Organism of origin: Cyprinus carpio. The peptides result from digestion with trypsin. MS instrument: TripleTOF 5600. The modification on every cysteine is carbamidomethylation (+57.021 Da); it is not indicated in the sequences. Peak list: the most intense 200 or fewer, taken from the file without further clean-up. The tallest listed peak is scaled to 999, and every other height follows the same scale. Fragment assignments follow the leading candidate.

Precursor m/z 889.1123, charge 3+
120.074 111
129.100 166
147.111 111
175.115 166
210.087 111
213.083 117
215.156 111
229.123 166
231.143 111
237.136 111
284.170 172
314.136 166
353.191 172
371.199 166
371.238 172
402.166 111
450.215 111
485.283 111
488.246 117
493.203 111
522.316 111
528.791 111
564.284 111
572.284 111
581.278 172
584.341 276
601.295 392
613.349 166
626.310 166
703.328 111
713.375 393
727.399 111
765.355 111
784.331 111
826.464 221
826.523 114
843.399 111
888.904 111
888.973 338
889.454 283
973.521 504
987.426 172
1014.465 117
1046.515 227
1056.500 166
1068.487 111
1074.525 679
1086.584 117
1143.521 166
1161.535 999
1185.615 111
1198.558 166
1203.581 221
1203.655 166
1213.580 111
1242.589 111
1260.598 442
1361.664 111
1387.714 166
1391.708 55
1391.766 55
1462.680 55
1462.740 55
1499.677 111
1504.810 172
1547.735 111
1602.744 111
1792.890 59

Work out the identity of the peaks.
147.111 y1+ +K; 284.170 y2+ +H; 371.199 y3+ +S; 601.295 y5+ +TE; 1074.525 y10+; 1161.535 y11+ +S; 581.278 y11++; 1260.598 y12+ +V; 1361.664 y13+ +T; 1462.680 y14+ +T; 584.341 b5+; 713.375 b6+ +E; 826.464 b7+ +L; 973.521 b8+ +F; 1504.810 b13+; 129.100 y1-H2O+; 353.191 y3-H2O+; 1056.500 y10-H2O+; 1143.521 y11-H2O+; 1242.589 y12-H2O+; 528.791 b9-H2O++; 1185.615 b10-H2O+; 1387.714 b12-H2O+

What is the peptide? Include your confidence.
KQVEVELFTETTVSGSSEITESHK
Reliability: 0.99